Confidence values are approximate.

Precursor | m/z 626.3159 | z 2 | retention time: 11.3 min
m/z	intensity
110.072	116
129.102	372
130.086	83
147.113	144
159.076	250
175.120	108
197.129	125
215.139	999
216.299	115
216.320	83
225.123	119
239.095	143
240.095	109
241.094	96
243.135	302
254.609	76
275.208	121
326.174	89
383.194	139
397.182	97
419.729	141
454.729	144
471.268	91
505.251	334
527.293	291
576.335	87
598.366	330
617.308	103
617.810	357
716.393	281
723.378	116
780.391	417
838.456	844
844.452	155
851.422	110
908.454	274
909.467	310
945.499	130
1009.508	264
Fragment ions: {"147.113": "y1", "275.208": "y2", "576.335": "y5", "723.378": "y6", "780.391": "y7", "851.422": "y8", "908.454": "y9", "454.729": "y9^2", "1009.508": "y10", "505.251": "y10^2", "243.135": "b2", "129.102": "y1-H2O", "130.086": "y1-NH3", "716.393": "y7-CH4SO", "844.452": "y9-CH4SO", "945.499": "y10-CH4SO", "225.123": "b2-H2O", "326.174": "b3-H2O", "383.194": "b4-H2O", "215.139": "a2", "617.308": "precursor-H2O^2", "617.810": "precursor-NH3^2", "159.076": "TG internal"}
Top candidate: ELTGAGM(ox)SDVKK - 99%
Chemical formula: C51H90N14O20S; Calculated monoisotopic mass: 1250.6177 Da; Explained intensity: 64%; Bond coverage: 8 of 11; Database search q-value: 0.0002; Source protein: Elongation factor Ts (tsf, Q0RDQ5); Protein's organism: Frankia alni; Measured neutral mass: 1250.617 Da

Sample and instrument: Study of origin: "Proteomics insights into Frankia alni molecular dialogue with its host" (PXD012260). Sample species: Frankia alni ACN14a. Sample conditions: strain: ACN14a. Digestion protease: trypsin. Run on Q Exactive.